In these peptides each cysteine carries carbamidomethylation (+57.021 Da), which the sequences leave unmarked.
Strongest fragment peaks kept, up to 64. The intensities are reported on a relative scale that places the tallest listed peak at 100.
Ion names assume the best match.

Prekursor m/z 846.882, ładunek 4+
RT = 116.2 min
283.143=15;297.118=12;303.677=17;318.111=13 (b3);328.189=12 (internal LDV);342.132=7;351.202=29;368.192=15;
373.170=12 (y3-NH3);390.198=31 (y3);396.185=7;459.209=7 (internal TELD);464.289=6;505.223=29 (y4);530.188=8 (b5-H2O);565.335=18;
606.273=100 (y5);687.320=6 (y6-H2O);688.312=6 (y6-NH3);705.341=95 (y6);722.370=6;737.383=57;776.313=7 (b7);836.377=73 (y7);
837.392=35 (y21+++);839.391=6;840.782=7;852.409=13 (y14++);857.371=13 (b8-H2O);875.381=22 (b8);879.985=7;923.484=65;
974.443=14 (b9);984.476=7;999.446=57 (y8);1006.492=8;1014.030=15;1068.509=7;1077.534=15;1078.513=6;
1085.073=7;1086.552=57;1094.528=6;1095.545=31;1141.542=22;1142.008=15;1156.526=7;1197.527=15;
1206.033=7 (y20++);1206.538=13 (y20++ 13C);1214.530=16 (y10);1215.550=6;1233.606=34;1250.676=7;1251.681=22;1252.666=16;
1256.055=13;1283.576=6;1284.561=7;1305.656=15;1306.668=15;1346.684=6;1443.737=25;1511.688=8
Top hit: GMETELDVVEGMQFDRGYLSQYMVTDNEK - high
PTMs: none; Calculated mass: 3383.4996 Da; Share of listed intensity explained: 47%; Bonds covered: 12 of 28; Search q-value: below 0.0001; Organism: Streptococcus mutans; Observed mass: 3383.499 Da; Order not shown by the fragments: G1-E3, T4-D7, E10-D15, R16-L19, S20-Q21, N27-K29

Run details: In terms of species, the sample is from Streptococcus mutans serotype C. Experimental condition: material: cytoplasmic membrane; medium: Terleckyj defined medium; genotype: wild type. Protease for the digest: trypsin. Instrument | Q Exactive HF.